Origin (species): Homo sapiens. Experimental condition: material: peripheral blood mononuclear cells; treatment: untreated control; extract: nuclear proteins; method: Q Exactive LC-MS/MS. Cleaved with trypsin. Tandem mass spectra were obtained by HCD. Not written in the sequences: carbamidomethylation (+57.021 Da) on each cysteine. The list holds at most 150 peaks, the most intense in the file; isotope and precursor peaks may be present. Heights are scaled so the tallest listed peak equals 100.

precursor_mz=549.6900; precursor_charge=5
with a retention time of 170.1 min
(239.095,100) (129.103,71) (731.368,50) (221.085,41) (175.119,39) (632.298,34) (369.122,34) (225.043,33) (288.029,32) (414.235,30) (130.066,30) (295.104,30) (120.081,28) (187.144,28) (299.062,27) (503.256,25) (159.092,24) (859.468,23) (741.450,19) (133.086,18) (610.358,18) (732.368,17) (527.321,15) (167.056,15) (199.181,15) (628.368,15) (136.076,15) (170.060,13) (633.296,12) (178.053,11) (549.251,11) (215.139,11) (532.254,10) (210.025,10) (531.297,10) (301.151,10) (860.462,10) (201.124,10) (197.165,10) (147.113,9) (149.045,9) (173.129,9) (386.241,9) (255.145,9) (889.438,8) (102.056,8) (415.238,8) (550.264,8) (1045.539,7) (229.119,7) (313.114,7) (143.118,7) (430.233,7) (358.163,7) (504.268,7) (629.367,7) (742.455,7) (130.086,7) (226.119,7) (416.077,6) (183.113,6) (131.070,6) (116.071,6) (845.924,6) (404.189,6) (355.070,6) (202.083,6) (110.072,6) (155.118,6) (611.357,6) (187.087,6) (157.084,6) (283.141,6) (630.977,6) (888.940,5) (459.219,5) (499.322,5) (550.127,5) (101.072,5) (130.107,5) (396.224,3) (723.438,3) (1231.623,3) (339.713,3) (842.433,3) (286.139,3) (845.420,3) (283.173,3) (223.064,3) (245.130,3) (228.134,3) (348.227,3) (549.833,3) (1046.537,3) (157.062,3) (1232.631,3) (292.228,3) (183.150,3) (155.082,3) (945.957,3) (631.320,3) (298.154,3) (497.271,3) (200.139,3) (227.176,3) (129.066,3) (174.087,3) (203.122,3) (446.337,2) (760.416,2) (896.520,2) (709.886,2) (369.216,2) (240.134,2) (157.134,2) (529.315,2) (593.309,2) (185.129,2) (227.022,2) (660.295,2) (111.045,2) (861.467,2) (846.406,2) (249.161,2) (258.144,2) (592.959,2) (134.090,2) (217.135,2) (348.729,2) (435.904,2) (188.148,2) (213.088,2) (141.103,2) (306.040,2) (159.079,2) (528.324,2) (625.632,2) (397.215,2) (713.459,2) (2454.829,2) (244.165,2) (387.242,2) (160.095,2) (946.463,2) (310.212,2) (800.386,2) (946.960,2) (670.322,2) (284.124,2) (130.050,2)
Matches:
1. KGDILTLLNSTNKDWWKVEVNDR, probability 90%
Molecular formula: C122H194N34O38; Calculated monoisotopic mass: 2743.4293 Da; Precursor mass error: -5.7 ppm; Bonds covered: 16 of 22; Source protein: Spectrin alpha chain, non-erythrocytic 1 (SPTAN1, Q13813); Location: 990-1012; Observed mass: 2743.414 Da; Order not shown by the fragments: K1-D3, T11-D14, N21-D22
Interpreted peaks:
immonium E	102.056
immonium W	159.092
immonium W iso1	160.095
y1+	175.119
b3-H2O+	283.141
b3-NH3+	284.124
int. GDI	286.139
b3+	301.151
a4+	386.241
a4+ iso1	387.242
b4-H2O+	396.224
b4-NH3+	397.215
y3+	404.189
b4+	414.235
b4+ iso1	415.238
y7++	430.233
int. TNKD	459.219
a5+	499.322
y4+	503.256
b5+	527.321
b5+ iso1	528.324
y14+++	592.959
b6-H2O+	610.358
b6-H2O+ iso1	611.357
b6+	628.368
b6+ iso1	629.367
y15+++	630.977
y5+	632.298
y5+ iso1	633.296
a7+	713.459
b7-H2O+	723.438
y6+	731.368
y6+ iso1	732.368
b7+	741.450
b7+ iso1	742.455
y7-NH3+	842.433
y13++	845.420
y13++ iso1	845.924
y7+	859.468
y14++	888.940
y14++ iso1	889.438
y15++	945.957
y15++ iso1	946.463
y15++ iso2	946.960
y8+	1045.539
y8+ iso1	1046.537
y9+	1231.623
y9+ iso1	1232.631